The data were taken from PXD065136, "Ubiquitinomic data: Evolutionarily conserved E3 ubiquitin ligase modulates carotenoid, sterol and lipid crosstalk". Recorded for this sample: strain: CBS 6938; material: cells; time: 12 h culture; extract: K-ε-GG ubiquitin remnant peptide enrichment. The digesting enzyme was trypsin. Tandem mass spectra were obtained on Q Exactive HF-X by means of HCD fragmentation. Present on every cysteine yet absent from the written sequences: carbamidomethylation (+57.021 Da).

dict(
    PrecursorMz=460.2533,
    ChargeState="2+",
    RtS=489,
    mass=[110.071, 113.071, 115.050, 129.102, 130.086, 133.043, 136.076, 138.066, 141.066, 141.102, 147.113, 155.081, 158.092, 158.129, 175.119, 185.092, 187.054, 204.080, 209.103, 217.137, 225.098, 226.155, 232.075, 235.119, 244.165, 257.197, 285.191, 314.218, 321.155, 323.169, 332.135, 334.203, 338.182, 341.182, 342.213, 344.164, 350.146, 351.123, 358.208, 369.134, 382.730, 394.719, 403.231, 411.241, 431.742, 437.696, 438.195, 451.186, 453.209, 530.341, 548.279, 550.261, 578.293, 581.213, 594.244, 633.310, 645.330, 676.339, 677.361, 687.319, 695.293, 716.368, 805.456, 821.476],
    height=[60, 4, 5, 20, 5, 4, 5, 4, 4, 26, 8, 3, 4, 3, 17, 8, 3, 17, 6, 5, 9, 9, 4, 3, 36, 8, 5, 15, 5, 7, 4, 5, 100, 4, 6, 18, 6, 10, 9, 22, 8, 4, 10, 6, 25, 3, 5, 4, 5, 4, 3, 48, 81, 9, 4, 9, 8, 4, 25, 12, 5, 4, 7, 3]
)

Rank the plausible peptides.
K[GG]VGYNPK (very strong)

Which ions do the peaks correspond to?
129.102 -> y(1)-H2O, 130.086 -> y(1)-NH3, 136.076 -> Y immonium, 147.113 -> y(1), 226.155 -> y(2)-H2O, 244.165 -> y(2), 314.218 -> a(2), 341.182 -> y(3)-NH3, 342.213 -> b(2), 358.208 -> y(3), 578.293 -> y(5), 676.339 -> b(5), 677.361 -> y(6)
Probable second peptide in the scan: CAHPDYR, 2+, precursor 459.70. Ions: 175.119 -> y(1), 232.075 -> b(2), 338.182 -> y(2), 369.134 -> b(3), 453.209 -> y(3), 550.261 -> y(4), 581.213 -> b(5), 687.319 -> y(5)